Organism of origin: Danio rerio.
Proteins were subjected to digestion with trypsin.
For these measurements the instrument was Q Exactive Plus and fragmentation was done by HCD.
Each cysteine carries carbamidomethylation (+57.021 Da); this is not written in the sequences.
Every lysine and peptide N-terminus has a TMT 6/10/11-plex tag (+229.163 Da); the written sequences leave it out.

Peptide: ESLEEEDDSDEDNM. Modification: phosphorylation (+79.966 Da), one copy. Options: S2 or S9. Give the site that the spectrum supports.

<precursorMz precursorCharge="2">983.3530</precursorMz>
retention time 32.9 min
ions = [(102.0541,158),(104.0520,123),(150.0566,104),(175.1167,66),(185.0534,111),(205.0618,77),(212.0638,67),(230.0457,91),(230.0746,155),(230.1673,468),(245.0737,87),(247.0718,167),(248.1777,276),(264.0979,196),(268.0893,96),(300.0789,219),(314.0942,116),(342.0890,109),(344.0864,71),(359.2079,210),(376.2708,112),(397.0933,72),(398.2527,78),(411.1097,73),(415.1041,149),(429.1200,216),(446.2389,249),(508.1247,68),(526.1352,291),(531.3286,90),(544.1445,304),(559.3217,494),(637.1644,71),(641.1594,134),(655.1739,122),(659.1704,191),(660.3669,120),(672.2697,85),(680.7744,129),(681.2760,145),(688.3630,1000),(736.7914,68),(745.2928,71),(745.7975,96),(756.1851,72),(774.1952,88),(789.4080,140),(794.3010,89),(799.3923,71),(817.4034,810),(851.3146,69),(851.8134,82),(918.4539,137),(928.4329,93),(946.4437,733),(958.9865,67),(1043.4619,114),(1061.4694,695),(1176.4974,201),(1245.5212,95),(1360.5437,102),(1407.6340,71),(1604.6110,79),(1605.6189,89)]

It sits on S9: ESLEEEDDS[Phospho]DEDNM. With the modification on S9 there is a fit to b4+ at 688.3630, b5+ at 817.4034 and b6+ at 946.4437; with it on S2 there is not.

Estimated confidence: 99%
Explained peaks: 102.0541 -> E immonium | 104.0520 -> M immonium | 150.0566 -> y1+ | 230.0746 -> int(DN) | 230.1673 -> tag ion | 245.0737 -> int(ED) | 247.0718 -> y2-NH3+ | 264.0979 -> y2+ | 359.2079 -> b1+ | 446.2389 -> b2+ | 531.3286 -> a3+ | 559.3217 -> b3+ | 660.3669 -> a4+ | 688.3630 -> b4+ | 789.4080 -> a5+ | 799.3923 -> b5-H2O+ | 817.4034 -> b5+ | 918.4539 -> a6+ | 928.4329 -> b6-H2O+ | 946.4437 -> b6+ | 1043.4619 -> b7-H2O+ | 1061.4694 -> b7+ | 1176.4974 -> b8+ | 1245.5212 -> b9-H3PO4+ | 1360.5437 -> b10-H3PO4+ | 1604.6110 -> b12-H3PO4+ | 1605.6189 -> b12-H3PO4+ isotope